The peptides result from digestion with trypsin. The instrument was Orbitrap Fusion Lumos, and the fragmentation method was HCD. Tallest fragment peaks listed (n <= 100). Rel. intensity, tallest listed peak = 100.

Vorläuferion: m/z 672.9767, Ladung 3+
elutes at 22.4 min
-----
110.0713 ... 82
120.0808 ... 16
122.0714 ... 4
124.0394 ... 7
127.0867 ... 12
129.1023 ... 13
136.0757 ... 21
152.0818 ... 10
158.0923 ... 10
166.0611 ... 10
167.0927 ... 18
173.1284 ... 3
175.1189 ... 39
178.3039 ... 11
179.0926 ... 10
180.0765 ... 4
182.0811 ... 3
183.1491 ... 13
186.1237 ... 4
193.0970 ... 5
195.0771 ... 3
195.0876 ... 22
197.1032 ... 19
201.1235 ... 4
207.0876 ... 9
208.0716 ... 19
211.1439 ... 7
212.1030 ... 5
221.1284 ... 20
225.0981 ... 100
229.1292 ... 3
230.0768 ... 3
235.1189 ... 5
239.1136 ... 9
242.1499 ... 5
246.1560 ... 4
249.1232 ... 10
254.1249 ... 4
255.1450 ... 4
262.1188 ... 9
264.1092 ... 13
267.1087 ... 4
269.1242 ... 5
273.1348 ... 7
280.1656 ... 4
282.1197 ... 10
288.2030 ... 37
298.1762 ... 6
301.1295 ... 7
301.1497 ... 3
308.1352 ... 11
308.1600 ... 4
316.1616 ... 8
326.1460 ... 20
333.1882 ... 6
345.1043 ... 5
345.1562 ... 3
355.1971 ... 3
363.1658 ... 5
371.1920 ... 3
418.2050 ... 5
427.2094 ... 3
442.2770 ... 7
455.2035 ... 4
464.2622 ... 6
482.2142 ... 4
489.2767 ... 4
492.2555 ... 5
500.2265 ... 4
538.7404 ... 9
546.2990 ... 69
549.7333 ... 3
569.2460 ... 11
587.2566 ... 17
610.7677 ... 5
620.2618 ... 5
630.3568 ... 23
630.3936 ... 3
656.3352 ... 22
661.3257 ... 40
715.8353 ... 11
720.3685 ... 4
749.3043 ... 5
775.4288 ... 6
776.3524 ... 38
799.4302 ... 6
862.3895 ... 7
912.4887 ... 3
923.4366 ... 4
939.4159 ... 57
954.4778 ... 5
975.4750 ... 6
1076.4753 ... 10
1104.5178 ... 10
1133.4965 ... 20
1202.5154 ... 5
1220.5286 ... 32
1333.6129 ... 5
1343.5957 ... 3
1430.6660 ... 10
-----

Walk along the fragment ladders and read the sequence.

The 3+ precursor ion, m/z 672.9767, has neutral mass 2015.908 Da.

Starting from water plus a proton (19.018), the y series reads from the C-terminus:
y1 175.1189: +156.1011 = R
y2 246.1560: +71.0371 = A
y3 333.1882: +87.0322 = S
y ion 489.2767: +156.0885 = a gap that fits R, or G + V (order open)
y ion 546.2990: +57.0223 = G
y ion 661.3257: +115.0267 = D
y ion 776.3524: +115.0267 = D
y ion 939.4159: +163.0635 = Y
y ion 1076.4753: +137.0594 = H
y ion 1133.4965: +57.0212 = G
y ion 1220.5286: +87.0321 = S
y ion 1333.6129: +113.0843 = L/I
y ion 1430.6660: +97.0531 = P
Delta mass, final y ion to intact peptide (MH+): 586.25 = residues left unassigned

From the N-terminus, the b series, with one proton (1.007) as its origin:
b2 225.0981: +224.0908 = a gap that fits H + S (order open)
b3 326.1460: +101.0479 = T
b5 587.2566: +261.1106 = a gap that fits F + N (order open)

Reading, N- to C-terminus: [224.0908]T[261.1106]PLSGHYDDG[156.0885]SAR (unresolved stretches are given as masses). L stands for leucine or isoleucine, which have the same mass.

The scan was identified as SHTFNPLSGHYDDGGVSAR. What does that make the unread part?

224.0908 = SH (calculated 224.091)
261.1106 = FN (calculated 261.111)
156.0885 = GV (calculated 156.090)
Whole peptide: calculated 2015.909 Da, measured 2015.908.

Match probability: 0.99
Fragment assignments:
* 110.0713 = imm. H
* 120.0808 = imm. F
* 136.0757 = imm. Y
* 158.0923 = y1-NH3
* 167.0927 = int. GH-CO
* 173.1284 = int. LS-CO
* 175.1189 = y1
* 183.1491 = int. PL-CO
* 195.0876 = int. GH
* 197.1032 = a2
* 201.1235 = int. LS
* 207.0876 = b2-H2O
* 211.1439 = int. PL
* 212.1030 = int. NP
* 221.1284 = int. TF-CO
* 225.0981 = b2
* 229.1292 = y2-NH3
* 230.0768 = int. DGG
* 239.1136 = int. HT
* 246.1560 = y2
* 249.1232 = int. TF
* 262.1188 = int. FN
* 264.1092 = int. SGH-H2O
* 273.1348 = int. HY-CO
* 280.1656 = int. PLS-H2O
* 282.1197 = int. SGH
* 298.1762 = int. PLS
* 301.1295 = int. HY
* 301.1497 = int. GGVS
* 308.1352 = b3-H2O
* 316.1616 = y3-NH3
* 326.1460 = b3
* 333.1882 = y3
* 345.1043 = int. DDGG
* 345.1562 = int. TFN-H2O
* 355.1971 = int. PLSG
* 363.1658 = int. TFN
* 455.2035 = b4-H2O
* 489.2767 = y5
* 492.2555 = int. PLSGH
* 500.2265 = int. HTFN
* 538.7404 = y10^2
* 546.2990 = y6
* 569.2460 = b5-H2O
* 587.2566 = b5
* 610.7677 = y12^2
* 661.3257 = y7
* 715.8353 = y14^2
* 776.3524 = y8
* 923.4366 = b9-H2O
* 939.4159 = y9
* 1076.4753 = y10
* 1133.4965 = y11
* 1202.5154 = y12-H2O
* 1220.5286 = y12
* 1333.6129 = y13
* 1430.6660 = y14